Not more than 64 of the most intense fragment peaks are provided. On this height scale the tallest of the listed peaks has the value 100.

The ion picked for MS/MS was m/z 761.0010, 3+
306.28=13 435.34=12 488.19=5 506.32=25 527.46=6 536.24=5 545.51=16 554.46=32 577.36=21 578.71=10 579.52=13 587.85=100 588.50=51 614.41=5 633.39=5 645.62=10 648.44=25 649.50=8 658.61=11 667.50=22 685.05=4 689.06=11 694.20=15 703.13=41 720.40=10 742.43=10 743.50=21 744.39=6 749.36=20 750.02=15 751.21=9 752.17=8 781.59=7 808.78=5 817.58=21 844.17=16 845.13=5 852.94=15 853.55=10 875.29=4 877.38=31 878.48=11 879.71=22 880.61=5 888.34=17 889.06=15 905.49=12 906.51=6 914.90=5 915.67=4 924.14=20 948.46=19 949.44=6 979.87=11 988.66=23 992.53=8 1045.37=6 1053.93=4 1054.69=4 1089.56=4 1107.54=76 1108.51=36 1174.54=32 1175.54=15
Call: MTTRTEGQSDPEANDAAAEMR - firm
Theoretical neutral mass: 2279.9747 Da | Mass error: +2.8 ppm | Cleavages seen: 12 of 20 | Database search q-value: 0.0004 | Neutral mass: 2279.981 Da | Order taken from the database: M1-E6, G7-Q8, P11-E12, N14-D15
Ion assignments: {"y2+": 306.28, "y3+": 435.34, "y4+": 506.32, "y5+": 577.36, "y6+": 648.44, "y8+": 877.38, "y9+": 948.46, "y11+": 1174.54, "y11++": 587.85, "y12++": 645.62, "y13++": 689.06, "y15++": 781.59, "b6+": 720.40, "b8+": 905.49, "b9+": 992.53, "b10+": 1107.54, "b10++": 554.46, "b12++": 667.50, "b13++": 703.13, "b15++": 817.58, "b16++": 852.94, "b18++": 924.14, "b19++": 988.66, "b20++": 1053.93, "y4-H2O+": 488.19, "b10-H2O+": 1089.56, "b10-H2O++": 545.51, "y6+ isotope": 649.50, "y8+ isotope": 878.48, "b8+ isotope": 906.51, "y9+ isotope": 949.44, "b10+ isotope": 1108.51, "y11+ isotope": 1175.54}

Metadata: Sampled organism(s): Magallana gigas. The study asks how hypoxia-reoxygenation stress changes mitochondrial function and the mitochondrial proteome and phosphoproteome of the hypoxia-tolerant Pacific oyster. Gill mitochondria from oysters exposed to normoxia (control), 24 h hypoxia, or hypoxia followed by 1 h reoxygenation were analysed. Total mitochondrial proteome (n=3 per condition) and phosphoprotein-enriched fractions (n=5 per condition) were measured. Experimental condition: material: gill mitochondria. Digestion protease: trypsin. Fragmentation | CID. Fragment tolerance: 0.5 m/z.